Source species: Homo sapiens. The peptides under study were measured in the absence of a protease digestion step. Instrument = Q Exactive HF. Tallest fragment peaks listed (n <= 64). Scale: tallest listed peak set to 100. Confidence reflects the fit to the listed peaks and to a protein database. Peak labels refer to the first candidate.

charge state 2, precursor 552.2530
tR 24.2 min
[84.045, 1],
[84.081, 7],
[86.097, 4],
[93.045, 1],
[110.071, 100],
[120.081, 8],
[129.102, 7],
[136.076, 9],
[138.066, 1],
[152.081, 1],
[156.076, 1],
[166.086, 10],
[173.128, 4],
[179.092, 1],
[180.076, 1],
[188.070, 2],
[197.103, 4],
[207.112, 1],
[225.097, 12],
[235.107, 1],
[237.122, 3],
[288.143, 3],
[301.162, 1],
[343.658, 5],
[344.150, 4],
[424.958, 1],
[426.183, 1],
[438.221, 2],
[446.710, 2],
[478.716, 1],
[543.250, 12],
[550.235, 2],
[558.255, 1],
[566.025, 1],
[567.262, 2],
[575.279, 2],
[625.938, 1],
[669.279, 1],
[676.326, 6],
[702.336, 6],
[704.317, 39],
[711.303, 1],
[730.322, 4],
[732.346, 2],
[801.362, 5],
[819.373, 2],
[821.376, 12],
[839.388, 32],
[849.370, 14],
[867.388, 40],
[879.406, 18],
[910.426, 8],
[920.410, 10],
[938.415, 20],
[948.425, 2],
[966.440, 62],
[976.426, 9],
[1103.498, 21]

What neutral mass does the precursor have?
Mass (neutral) 1102.491 Da, computed as (m/z − 1.00728) × 2.

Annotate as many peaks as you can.
84.045: imm. E-H2O
110.071: imm. H
120.081: imm. F
136.076: imm. Y
166.086: y1
197.103: a2
207.112: int(YA-CO)
225.097: b2
235.107: int(YA)
237.122: y2
288.143: b5²⁺
301.162: int(SGR)
343.658: b6-H2O²⁺
344.150: b6-NH3²⁺
438.221: b4
543.250: prec-H2O²⁺
558.255: b5-NH3
575.279: b5
676.326: a6
704.317: b6
839.388: a7
849.370: b7-H2O
867.388: b7
879.406: y7
910.426: a8
920.410: b8-H2O
938.415: b8
948.425: y8-H2O
966.440: y8
1103.498: prec

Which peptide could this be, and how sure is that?
* HSGRHEYAF	almost certain, 99%

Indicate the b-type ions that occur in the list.
b2, b4, b5, b6, b7 and b8.

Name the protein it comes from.
Arrestin domain-containing protein 3 (ARRDC3, Q96B67), residues 106 to 114.